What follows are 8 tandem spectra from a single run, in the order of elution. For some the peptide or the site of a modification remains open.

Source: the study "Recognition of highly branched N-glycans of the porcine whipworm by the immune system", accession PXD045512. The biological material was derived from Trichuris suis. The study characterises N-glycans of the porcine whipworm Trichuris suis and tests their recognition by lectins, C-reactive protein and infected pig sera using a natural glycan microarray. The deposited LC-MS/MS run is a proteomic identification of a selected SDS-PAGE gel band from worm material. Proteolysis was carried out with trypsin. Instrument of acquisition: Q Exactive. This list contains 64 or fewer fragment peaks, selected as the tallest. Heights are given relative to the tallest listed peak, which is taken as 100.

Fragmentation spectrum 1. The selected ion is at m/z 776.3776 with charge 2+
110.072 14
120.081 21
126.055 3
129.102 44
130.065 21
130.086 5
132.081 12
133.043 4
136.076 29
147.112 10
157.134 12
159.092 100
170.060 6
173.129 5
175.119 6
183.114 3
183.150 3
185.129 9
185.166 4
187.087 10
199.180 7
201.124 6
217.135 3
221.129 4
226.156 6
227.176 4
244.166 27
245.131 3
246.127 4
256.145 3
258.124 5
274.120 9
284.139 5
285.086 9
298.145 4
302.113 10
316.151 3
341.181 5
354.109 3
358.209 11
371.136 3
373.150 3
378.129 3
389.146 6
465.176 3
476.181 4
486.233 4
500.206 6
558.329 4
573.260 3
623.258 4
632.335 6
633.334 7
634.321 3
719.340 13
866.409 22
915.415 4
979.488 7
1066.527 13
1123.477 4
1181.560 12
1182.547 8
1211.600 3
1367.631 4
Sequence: not identified

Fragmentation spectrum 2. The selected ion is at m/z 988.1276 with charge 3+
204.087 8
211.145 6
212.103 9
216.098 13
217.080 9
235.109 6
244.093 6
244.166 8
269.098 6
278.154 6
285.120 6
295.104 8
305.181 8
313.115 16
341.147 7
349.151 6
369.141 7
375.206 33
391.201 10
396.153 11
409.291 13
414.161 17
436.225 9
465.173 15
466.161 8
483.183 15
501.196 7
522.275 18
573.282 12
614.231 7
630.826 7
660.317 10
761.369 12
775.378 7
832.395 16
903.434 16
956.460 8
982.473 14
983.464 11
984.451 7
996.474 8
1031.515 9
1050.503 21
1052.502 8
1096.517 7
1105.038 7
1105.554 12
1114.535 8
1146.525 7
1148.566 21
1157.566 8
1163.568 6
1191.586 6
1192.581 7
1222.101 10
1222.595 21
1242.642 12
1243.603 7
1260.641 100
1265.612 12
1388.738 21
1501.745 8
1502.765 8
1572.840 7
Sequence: ESNTSFSFNMEDALKPIFAATSHMSAK selected as M+1 (firm)
Monoisotopic mass: 2960.3684 Da | Intensity explained: 58% | Backbone bonds with an ion: 18 of 26 | Order not fixed by the main ion series: E1-S2, N3-T4, N9-D12, A13-L14, S25-K27
Peak annotations:
204.087 8 unknown
211.145 6 int. PI
212.103 9 unknown
216.098 13 int. NT
217.080 9 b2
235.109 6 int. SF
244.093 6 unknown
244.166 8 unknown
269.098 6 unknown
278.154 6 unknown
285.120 6 unknown
295.104 8 unknown
305.181 8 y3
313.115 16 b3-H2O
341.147 7 unknown
349.151 6 int. SFN
369.141 7 unknown
375.206 33 unknown
391.201 10 unknown
396.153 11 unknown
409.291 13 unknown
414.161 17 b4-H2O
436.225 9 y4
465.173 15 unknown
466.161 8 unknown
483.183 15 unknown
501.196 7 b5-H2O
522.275 18 unknown
573.282 12 y5
614.231 7 unknown
630.826 7 y12++
660.317 10 y6
761.369 12 y7
775.378 7 unknown
832.395 16 y8
903.434 16 y9
956.460 8 b17++
982.473 14 unknown
983.464 11 unknown
984.451 7 unknown
996.474 8 unknown
1031.515 9 y19++
1050.503 21 y10
1052.502 8 unknown
1096.517 7 y20-NH3++
1105.038 7 y20++
1105.554 12 unknown
1114.535 8 unknown
1146.525 7 unknown
1148.566 21 y21++
1157.566 8 unknown
1163.568 6 y11
1191.586 6 unknown
1192.581 7 unknown
1222.101 10 y22++
1222.595 21 y22++ 13C
1242.642 12 y12-H2O
1243.603 7 y12-NH3
1260.641 100 y12
1265.612 12 y23++
1388.738 21 y13
1501.745 8 unknown
1502.765 8 unknown
1572.840 7 y15

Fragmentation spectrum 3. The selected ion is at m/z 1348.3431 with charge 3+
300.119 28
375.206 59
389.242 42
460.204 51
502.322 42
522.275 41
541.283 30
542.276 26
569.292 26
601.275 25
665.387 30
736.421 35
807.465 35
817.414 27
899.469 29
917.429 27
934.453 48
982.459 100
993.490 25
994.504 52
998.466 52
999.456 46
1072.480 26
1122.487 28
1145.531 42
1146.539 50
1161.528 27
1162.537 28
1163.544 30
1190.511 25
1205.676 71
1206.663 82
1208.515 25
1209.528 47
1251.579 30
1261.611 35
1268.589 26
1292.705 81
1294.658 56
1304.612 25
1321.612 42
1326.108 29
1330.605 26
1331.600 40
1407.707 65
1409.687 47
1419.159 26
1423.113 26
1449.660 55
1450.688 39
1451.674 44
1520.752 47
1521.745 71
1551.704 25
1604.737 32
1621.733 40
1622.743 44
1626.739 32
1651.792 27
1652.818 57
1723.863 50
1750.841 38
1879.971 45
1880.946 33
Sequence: SSLTTETGYMHIQATKPDSIGVAMIDSPMGLAAYILEK selected as M+3 (good)
Monoisotopic mass: 4038.9992 Da | Intensity explained: 39% | Backbone bonds with an ion: 12 of 37 | Order not fixed by the main ion series: S1-H11, A14-T15, K16-I25, P28-L31, L36-K38
Peak annotations:
300.119 28 int. PDS
375.206 59 unknown
389.242 42 y3
460.204 51 unknown
502.322 42 y4
522.275 41 unknown
541.283 30 int. PMGLAA
542.276 26 unknown
569.292 26 int. PDSIGV
601.275 25 b6-H2O
665.387 30 y5
736.421 35 y6
807.465 35 y7
817.414 27 y15-H2O++
899.469 29 unknown
917.429 27 unknown
934.453 48 unknown
982.459 100 unknown
993.490 25 unknown
994.504 52 unknown
998.466 52 unknown
999.456 46 unknown
1072.480 26 unknown
1122.487 28 unknown
1145.531 42 unknown
1146.539 50 unknown
1161.528 27 unknown
1162.537 28 unknown
1163.544 30 unknown
1190.511 25 b11-H2O
1205.676 71 y11
1206.663 82 unknown
1208.515 25 b11
1209.528 47 b11 13C
1251.579 30 b24-H2O++
1261.611 35 unknown
1268.589 26 unknown
1292.705 81 y12
1294.658 56 unknown
1304.612 25 unknown
1321.612 42 b12
1326.108 29 unknown
1330.605 26 unknown
1331.600 40 unknown
1407.707 65 y13
1409.687 47 b27-NH3++
1419.159 26 unknown
1423.113 26 unknown
1449.660 55 b13
1450.688 39 unknown
1451.674 44 unknown
1520.752 47 unknown
1521.745 71 unknown
1551.704 25 b30-H2O++
1604.737 32 b15-NH3
1621.733 40 b15
1622.743 44 b15 13C
1626.739 32 unknown
1651.792 27 unknown
1652.818 57 b32++
1723.863 50 unknown
1750.841 38 unknown
1879.971 45 unknown
1880.946 33 unknown

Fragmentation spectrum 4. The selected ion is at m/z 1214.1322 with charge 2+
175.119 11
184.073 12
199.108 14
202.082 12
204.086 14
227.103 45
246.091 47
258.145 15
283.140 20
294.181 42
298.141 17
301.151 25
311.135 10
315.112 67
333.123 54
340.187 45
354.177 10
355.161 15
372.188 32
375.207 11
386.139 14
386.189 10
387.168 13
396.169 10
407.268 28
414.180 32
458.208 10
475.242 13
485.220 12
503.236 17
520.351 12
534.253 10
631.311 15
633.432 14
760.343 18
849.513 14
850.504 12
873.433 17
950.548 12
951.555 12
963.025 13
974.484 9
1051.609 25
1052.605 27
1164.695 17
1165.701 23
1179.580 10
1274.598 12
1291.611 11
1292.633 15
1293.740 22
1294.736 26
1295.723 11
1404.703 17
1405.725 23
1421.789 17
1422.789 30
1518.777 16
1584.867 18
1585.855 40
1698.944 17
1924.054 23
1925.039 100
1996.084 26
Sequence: MNSVAPELYQ(deam)ELTTSELIIFK (good)
Monoisotopic mass: 2426.2291 Da | Intensity explained: 73% | Backbone bonds with an ion: 16 of 20 | Order not fixed by the main ion series: M1-N2, P6-E7, S15-E16, F20-K21
Peak annotations:
175.119 11 unknown
184.073 12 int. NS-H2O
199.108 14 int. PE-CO
202.082 12 int. NS
204.086 14 unknown
227.103 45 int. PE
246.091 47 b2
258.145 15 int. SVA
283.140 20 int. NSV-H2O
294.181 42 y2
298.141 17 int. APE
301.151 25 int. NSV
311.135 10 unknown
315.112 67 b3-H2O
333.123 54 b3
340.187 45 int. PEL
354.177 10 unknown
355.161 15 unknown
372.188 32 int. NSVA
375.207 11 unknown
386.139 14 unknown
386.189 10 unknown
387.168 13 unknown
396.169 10 unknown
407.268 28 y3
414.180 32 b4-H2O
458.208 10 unknown
475.242 13 unknown
485.220 12 b5-H2O
503.236 17 b5
520.351 12 y4
534.253 10 unknown
631.311 15 unknown
633.432 14 y5
760.343 18 unknown
849.513 14 y7
850.504 12 unknown
873.433 17 unknown
950.548 12 y8
951.555 12 y8 13C
963.025 13 y16++
974.484 9 unknown
1051.609 25 y9
1052.605 27 y9 13C
1164.695 17 y10
1165.701 23 y10 13C
1179.580 10 unknown
1274.598 12 unknown
1291.611 11 unknown
1292.633 15 unknown
1293.740 22 y11
1294.736 26 y11 13C
1295.723 11 unknown
1404.703 17 unknown
1405.725 23 y12-NH3
1421.789 17 unknown
1422.789 30 y12
1518.777 16 unknown
1584.867 18 unknown
1585.855 40 y13
1698.944 17 y14
1924.054 23 unknown
1925.039 100 y16
1996.084 26 y17

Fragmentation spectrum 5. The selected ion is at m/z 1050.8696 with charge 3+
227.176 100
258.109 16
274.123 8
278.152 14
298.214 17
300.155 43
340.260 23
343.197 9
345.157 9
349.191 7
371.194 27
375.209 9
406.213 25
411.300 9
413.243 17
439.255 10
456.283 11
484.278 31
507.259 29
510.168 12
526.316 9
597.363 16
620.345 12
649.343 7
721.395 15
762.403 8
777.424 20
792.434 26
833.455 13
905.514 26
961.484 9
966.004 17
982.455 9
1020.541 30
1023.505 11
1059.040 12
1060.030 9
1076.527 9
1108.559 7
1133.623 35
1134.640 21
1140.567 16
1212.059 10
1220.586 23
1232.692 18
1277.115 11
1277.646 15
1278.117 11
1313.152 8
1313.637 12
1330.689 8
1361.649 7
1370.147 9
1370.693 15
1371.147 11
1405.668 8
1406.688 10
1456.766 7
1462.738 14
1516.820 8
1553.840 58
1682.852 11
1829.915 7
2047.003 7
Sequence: LILADALC(cam)YADTFEPSHVIDIATLTGAMK selected as M+1 (firm)
Monoisotopic mass: 3148.5825 Da | Intensity explained: 75% | Backbone bonds with an ion: 25 of 28 | Order not fixed by the main ion series: S16-H17, M28-K29
Peak annotations:
227.176 100 b2
258.109 16 int. ADA
274.123 8 int. LC(cam)
278.152 14 y2
298.214 17 int. ILA
300.155 43 int. LAD
340.260 23 b3
343.197 9 int. LTGA
345.157 9 int. ALC(cam)
349.191 7 y3
371.194 27 int. LADA
375.209 9 unknown
406.213 25 y4
411.300 9 b4
413.243 17 int. ILAD
439.255 10 unknown
456.283 11 unknown
484.278 31 unknown
507.259 29 y5
510.168 12 int. C(cam)YAD
526.316 9 b5
597.363 16 b6
620.345 12 y6
649.343 7 unknown
721.395 15 y7
762.403 8 unknown
777.424 20 y15++
792.434 26 y8
833.455 13 unknown
905.514 26 y9
961.484 9 unknown
966.004 17 y18++
982.455 9 unknown
1020.541 30 y10
1023.505 11 y19++
1059.040 12 y20++
1060.030 9 unknown
1076.527 9 unknown
1108.559 7 unknown
1133.623 35 y11
1134.640 21 unknown
1140.567 16 y21++
1212.059 10 y22-NH3++
1220.586 23 y22++
1232.692 18 y12
1277.115 11 y23++
1277.646 15 unknown
1278.117 11 unknown
1313.152 8 b24-H2O++
1313.637 12 unknown
1330.689 8 unknown
1361.649 7 y25-NH3++
1370.147 9 y25++
1370.693 15 unknown
1371.147 11 unknown
1405.668 8 y26++
1406.688 10 unknown
1456.766 7 y14
1462.738 14 unknown
1516.820 8 unknown
1553.840 58 y15
1682.852 11 y16
1829.915 7 y17
2047.003 7 unknown

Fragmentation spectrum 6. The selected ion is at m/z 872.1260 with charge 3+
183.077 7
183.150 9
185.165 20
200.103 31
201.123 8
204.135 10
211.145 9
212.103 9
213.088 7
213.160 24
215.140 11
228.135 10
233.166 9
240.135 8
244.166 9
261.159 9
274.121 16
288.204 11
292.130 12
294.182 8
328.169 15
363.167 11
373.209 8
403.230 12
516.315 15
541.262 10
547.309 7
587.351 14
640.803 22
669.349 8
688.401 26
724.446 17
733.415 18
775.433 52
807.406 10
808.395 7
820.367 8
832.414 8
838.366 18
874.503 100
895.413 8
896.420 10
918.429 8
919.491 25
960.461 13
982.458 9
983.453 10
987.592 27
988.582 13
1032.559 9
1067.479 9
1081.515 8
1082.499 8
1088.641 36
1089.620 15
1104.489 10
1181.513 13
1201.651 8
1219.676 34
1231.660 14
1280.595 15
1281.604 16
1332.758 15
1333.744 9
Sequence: AQYATM(ox)GVGATNVIMTIVSTAIIDR selected as M+2 (firm)
Monoisotopic mass: 2611.3350 Da | Intensity explained: 58% | Backbone bonds with an ion: 15 of 24 | Order not fixed by the main ion series: A1-Q2, A4-V8, G9-T11, I23-R25
Peak annotations:
183.077 7 b2-NH3
183.150 9 unknown
185.165 20 int. VI-CO
200.103 31 b2
201.123 8 unknown
204.135 10 unknown
211.145 9 unknown
212.103 9 unknown
213.088 7 unknown
213.160 24 int. VI
215.140 11 int. TI
228.135 10 int. VGA
233.166 9 unknown
240.135 8 unknown
244.166 9 unknown
261.159 9 unknown
274.121 16 unknown
288.204 11 unknown
292.130 12 int. QY
294.182 8 y5++
328.169 15 unknown
363.167 11 b3
373.209 8 int. STAI
403.230 12 y3
516.315 15 y4
541.262 10 unknown
547.309 7 unknown
587.351 14 y5
640.803 22 unknown
669.349 8 unknown
688.401 26 y6
724.446 17 unknown
733.415 18 unknown
775.433 52 y7
807.406 10 unknown
808.395 7 unknown
820.367 8 b8-H2O
832.414 8 unknown
838.366 18 b8
874.503 100 y8
895.413 8 unknown
896.420 10 unknown
918.429 8 unknown
919.491 25 unknown
960.461 13 unknown
982.458 9 unknown
983.453 10 unknown
987.592 27 y9
988.582 13 unknown
1032.559 9 unknown
1067.479 9 b11
1081.515 8 unknown
1082.499 8 unknown
1088.641 36 y10
1089.620 15 unknown
1104.489 10 unknown
1181.513 13 b12
1201.651 8 y11-H2O
1219.676 34 y11
1231.660 14 unknown
1280.595 15 b13
1281.604 16 b13 13C
1332.758 15 y12
1333.744 9 unknown

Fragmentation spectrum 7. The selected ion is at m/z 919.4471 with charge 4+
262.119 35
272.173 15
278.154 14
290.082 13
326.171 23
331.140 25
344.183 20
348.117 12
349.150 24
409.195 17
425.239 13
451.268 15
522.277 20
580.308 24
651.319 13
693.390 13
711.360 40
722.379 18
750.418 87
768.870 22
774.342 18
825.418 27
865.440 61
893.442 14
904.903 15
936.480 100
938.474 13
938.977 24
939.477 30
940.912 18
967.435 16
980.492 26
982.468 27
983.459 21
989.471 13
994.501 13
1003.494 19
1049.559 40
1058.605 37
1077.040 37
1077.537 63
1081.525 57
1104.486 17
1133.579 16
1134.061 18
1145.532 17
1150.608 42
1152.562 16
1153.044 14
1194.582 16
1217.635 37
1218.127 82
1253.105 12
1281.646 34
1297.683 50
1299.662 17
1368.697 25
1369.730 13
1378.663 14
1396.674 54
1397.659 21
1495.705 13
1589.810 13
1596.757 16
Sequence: FNSISISGYHMQEAGADAALELAFTLADGIEYIR selected as M+1 (tentative); FNSISISGYHMQ(deam)EAGADAALELAFTLADGIEYIR (tentative)
Either deamidation, or the instrument picked a heavier isotope.
Peak annotations (best match):
262.119 35 b2
272.173 15 unknown
278.154 14 unknown
290.082 13 unknown
326.171 23 unknown
331.140 25 b3-H2O
344.183 20 unknown
348.117 12 unknown
349.150 24 b3
409.195 17 unknown
425.239 13 unknown
451.268 15 y3
522.277 20 unknown
580.308 24 y4
651.319 13 unknown
693.390 13 y5
711.360 40 unknown
722.379 18 unknown
750.418 87 y6
768.870 22 unknown
774.342 18 b14-H2O++
825.418 27 unknown
865.440 61 y7
893.442 14 unknown
904.903 15 b17++
936.480 100 y8
938.474 13 unknown
938.977 24 unknown
939.477 30 unknown
940.912 18 unknown
967.435 16 b19-NH3++
980.492 26 unknown
982.468 27 unknown
983.459 21 unknown
989.471 13 unknown
994.501 13 unknown
1003.494 19 unknown
1049.559 40 y9
1058.605 37 unknown
1077.040 37 unknown
1077.537 63 unknown
1081.525 57 unknown
1104.486 17 unknown
1133.579 16 y10-NH3
1134.061 18 unknown
1145.532 17 unknown
1150.608 42 y10
1152.562 16 unknown
1153.044 14 unknown
1194.582 16 unknown
1217.635 37 unknown
1218.127 82 unknown
1253.105 12 unknown
1281.646 34 unknown
1297.683 50 y11
1299.662 17 unknown
1368.697 25 y12
1369.730 13 unknown
1378.663 14 unknown
1396.674 54 b27-NH3++
1397.659 21 unknown
1495.705 13 unknown
1589.810 13 unknown
1596.757 16 unknown

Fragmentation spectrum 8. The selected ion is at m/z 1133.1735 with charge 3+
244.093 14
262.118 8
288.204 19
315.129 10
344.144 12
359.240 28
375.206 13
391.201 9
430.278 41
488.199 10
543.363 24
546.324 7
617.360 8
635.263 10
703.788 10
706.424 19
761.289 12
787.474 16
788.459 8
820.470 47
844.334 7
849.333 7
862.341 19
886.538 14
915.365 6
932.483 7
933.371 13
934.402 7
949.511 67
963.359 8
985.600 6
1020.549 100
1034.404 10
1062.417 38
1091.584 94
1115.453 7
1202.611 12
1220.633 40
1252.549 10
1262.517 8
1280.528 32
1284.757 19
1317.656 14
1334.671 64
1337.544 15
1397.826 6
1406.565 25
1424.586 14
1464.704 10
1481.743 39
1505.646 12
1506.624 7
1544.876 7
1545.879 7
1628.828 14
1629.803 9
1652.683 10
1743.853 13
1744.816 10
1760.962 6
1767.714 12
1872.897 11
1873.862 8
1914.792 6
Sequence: VDYMDHTAEAFGSVEDFFNEAAENYLAALR selected as M+2 (firm)
Monoisotopic mass: 3394.5088 Da | Intensity explained: 82% | Backbone bonds with an ion: 22 of 29 | Species: Trichuris suis | Order not fixed by the main ion series: V1-H6, A10-F11, L29-R30
Peak annotations:
244.093 14 int. NE
262.118 8 int. FN
288.204 19 y2
315.129 10 int. NEA
344.144 12 int. VED
359.240 28 y3
375.206 13 unknown
391.201 9 int. NYL
430.278 41 y4
488.199 10 unknown
543.363 24 y5
546.324 7 unknown
617.360 8 unknown
635.263 10 unknown
703.788 10 b13-H2O++
706.424 19 y6
761.289 12 b6
787.474 16 unknown
788.459 8 unknown
820.470 47 y7
844.334 7 b7-H2O
849.333 7 unknown
862.341 19 b7
886.538 14 unknown
915.365 6 b8-H2O
932.483 7 y8-NH3
933.371 13 b8
934.402 7 unknown
949.511 67 y8
963.359 8 unknown
985.600 6 unknown
1020.549 100 y9
1034.404 10 unknown
1062.417 38 b9
1091.584 94 y10
1115.453 7 b10-H2O
1202.611 12 y11-H2O
1220.633 40 y11
1252.549 10 unknown
1262.517 8 b11-H2O
1280.528 32 b11
1284.757 19 unknown
1317.656 14 y12-NH3
1334.671 64 y12
1337.544 15 b12
1397.826 6 unknown
1406.565 25 b13-H2O
1424.586 14 b13
1464.704 10 y13-NH3
1481.743 39 y13
1505.646 12 b14-H2O
1506.624 7 unknown
1544.876 7 unknown
1545.879 7 unknown
1628.828 14 y14
1629.803 9 unknown
1652.683 10 b15
1743.853 13 y15
1744.816 10 unknown
1760.962 6 unknown
1767.714 12 b16
1872.897 11 y16
1873.862 8 unknown
1914.792 6 b17